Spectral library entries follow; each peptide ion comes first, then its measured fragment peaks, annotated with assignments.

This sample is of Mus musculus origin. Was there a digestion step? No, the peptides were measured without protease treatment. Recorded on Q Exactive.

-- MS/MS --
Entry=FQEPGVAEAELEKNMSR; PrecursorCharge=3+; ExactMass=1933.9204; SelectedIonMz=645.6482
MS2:
102.055,"59" = imm. E
110.071,"59"
120.081,"551" = imm. F
129.102,"289"
136.075,"52"
155.081,"98" = int(PG)
159.091,"51"
165.102,"214"
173.128,"38"
175.118,"54" = y1
187.107,"37"
199.180,"86"
201.123,"87"
213.086,"72"
215.138,"42"
226.154,"38"
227.175,"43"
229.118,"61"
229.154,"66"
249.071,"44"
254.149,"82" = int(PGV)
258.108,"39" = int(QE)
259.107,"122" = b2-NH3
262.150,"37" = y2
276.134,"296" = b2
337.186,"81"
337.250,"39"
342.128,"68"
365.180,"81"
405.175,"74" = b3
436.217,"49"
454.228,"47" = int(PGVAE)
462.266,"63"
483.153,"39"
497.282,"91"
507.231,"64" = y4
625.291,"110"
635.327,"88" = y5
724.361,"63"
764.369,"96" = y6
830.479,"108"
830.900,"41"
853.396,"63"
877.452,"140" = y7
968.423,"52"
1006.492,"109" = y8
1065.482,"352"
1077.534,"236" = y9
1206.573,"160" = y10
1277.611,"381" = y11
1289.694,"445"
1376.674,"67" = y12
1419.770,"40"
1433.681,"130"
1512.728,"56" = y14-H2O
1530.750,"1000" = y14
1565.814,"45"
1641.780,"300" = y15-H2O
1662.885,"43"
1663.883,"74"
1770.828,"82" = y16-NH3
1935.007,"61"
2263.162,"54"
2533.196,"145"
P(correct): 0.99